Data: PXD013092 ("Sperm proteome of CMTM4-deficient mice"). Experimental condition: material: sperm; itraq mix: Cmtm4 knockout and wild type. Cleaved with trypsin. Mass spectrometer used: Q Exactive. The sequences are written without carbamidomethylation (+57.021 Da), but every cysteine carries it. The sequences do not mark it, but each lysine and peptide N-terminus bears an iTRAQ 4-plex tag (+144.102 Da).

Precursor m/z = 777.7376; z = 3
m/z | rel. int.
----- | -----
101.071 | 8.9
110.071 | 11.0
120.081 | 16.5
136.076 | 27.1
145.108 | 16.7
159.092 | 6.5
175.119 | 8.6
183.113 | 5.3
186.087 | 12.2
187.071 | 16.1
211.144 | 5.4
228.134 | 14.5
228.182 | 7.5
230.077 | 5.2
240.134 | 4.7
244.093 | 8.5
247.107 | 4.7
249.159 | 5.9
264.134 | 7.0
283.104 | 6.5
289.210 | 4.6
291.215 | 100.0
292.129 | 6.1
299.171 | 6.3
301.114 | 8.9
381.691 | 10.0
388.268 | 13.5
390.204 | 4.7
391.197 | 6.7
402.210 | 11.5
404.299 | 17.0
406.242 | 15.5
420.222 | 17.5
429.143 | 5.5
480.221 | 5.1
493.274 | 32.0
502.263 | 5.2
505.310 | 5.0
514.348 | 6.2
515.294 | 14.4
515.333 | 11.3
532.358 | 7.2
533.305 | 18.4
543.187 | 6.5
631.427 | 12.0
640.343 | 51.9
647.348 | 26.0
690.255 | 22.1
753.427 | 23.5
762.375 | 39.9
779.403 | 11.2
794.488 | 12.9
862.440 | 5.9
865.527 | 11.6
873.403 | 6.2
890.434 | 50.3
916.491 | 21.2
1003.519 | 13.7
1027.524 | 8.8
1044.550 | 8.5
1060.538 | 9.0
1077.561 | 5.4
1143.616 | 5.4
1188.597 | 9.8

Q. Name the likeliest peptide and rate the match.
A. STSLNDQLGQVQYIFSDK
Conf.: 0.99

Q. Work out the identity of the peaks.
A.
- y1, 291.215
- y2, 406.242
- y3, 493.274
- y4, 640.343
- y5, 753.427
- y6, 916.491
- y7, 1044.550
- y8, 1143.616
- b3, 420.222
- b4, 533.305
- b5, 647.348
- b6, 762.375
- b7, 890.434
- b8, 1003.519
- b9, 1060.538
- b10, 1188.597
- y7-NH3, 1027.524
- b3-H2O, 402.210
- b4-H2O, 515.294
- b7-NH3, 873.403
- a4, 505.310
- a7, 862.440
- int GQ, 186.087
- int LN, 228.134
- int ND, 230.077
- int DQ, 244.093
- int QY-CO, 264.134
- int QY, 292.129
- int QLG, 299.171
- int VQY, 391.197
- imm(Q), 101.071
- imm(F), 120.081
- imm(Y), 136.076
- tag ion, 145.108

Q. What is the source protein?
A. Phospholipid-transporting ATPase IK (Atp8b3, Q6UQ17), residues 391 to 408.